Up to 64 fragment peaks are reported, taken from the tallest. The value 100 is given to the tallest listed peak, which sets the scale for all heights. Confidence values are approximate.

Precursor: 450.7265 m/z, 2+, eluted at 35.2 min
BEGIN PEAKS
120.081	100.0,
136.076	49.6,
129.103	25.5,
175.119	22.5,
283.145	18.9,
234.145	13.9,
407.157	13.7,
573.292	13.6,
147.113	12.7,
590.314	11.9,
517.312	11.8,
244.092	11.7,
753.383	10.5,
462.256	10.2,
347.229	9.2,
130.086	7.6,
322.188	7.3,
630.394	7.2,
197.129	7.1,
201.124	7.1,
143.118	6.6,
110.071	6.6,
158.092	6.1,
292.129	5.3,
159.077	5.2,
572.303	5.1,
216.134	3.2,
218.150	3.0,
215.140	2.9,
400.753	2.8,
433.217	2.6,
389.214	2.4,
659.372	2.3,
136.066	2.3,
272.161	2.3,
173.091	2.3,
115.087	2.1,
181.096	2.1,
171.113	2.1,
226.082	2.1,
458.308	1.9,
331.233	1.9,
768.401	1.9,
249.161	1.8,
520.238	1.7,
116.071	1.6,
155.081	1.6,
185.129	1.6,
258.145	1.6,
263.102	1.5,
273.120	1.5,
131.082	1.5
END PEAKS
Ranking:
* FYQDISK: confident, 99%
Elemental formula: C42H61N9O13 | Calculated mass: 899.4389 Da | Share of listed intensity explained: 72% | Backbone bonds with an ion: 6 of 6 | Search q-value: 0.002 | Precursor neutral mass: 899.438 Da | Order taken from the database: none
Peak assignments:
m/z 120.08: F immonium
m/z 129.10: y1-H2O
m/z 130.09: y1-NH3
m/z 136.08: Y immonium
m/z 147.11: y1
m/z 201.12: internal IS
m/z 216.13: y2-H2O
m/z 234.15: y2
m/z 244.09: internal QD
m/z 283.15: a2
m/z 292.13: internal YQ
m/z 347.23: y3
m/z 407.16: internal YQD
m/z 462.26: y4
m/z 520.24: internal YQDI
m/z 572.30: y5-H2O
m/z 573.29: y5-NH3
m/z 590.31: y5
m/z 753.38: y6

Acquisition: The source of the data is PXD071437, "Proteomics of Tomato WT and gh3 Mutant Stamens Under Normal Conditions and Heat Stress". The sample comes from Solanum lycopersicum. Experimental condition: strain: Micro-Tom; material: stamens from 10 mm floral buds. The peptides come from proteins digested with trypsin. Acquisition instrument: Q Exactive.